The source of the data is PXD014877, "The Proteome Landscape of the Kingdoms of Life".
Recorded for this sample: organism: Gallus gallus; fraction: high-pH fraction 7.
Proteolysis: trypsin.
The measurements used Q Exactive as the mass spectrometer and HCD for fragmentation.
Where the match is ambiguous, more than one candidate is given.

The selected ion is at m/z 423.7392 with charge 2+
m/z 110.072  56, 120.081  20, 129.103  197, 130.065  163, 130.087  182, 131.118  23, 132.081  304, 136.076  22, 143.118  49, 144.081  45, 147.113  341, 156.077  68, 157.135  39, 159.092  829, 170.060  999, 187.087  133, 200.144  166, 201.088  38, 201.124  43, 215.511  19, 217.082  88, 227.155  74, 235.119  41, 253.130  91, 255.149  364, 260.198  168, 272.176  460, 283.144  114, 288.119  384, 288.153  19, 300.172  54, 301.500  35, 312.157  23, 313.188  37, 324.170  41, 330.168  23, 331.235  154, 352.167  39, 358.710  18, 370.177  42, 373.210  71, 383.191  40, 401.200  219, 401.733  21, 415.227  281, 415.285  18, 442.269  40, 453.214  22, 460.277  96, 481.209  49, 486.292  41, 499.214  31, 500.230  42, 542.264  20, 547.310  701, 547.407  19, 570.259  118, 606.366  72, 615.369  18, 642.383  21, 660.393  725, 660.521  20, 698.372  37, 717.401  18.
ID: WLSEAIK
Assignment confidence: 99%
Modifications: none
Elemental formula: C40H63N9O11
Error: -1.0 ppm
Share of listed intensity explained: 55%
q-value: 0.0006
Protein's organism: Gallus gallus
Interpreted peaks:
129.103 → y1-H2O
130.087 → y1-NH3
147.113 → y1
159.092 → Imm-W
201.088 → int. EA
201.124 → int. LS
217.082 → int. SE
260.198 → y2
272.176 → a2
288.119 → int. SEA
300.172 → b2
312.157 → int. LSE-H2O
330.168 → int. LSE
331.235 → y3
415.227 → prec-NH3++
442.269 → y4-H2O
460.277 → y4
547.310 → y5
642.383 → y6-H2O
660.393 → y6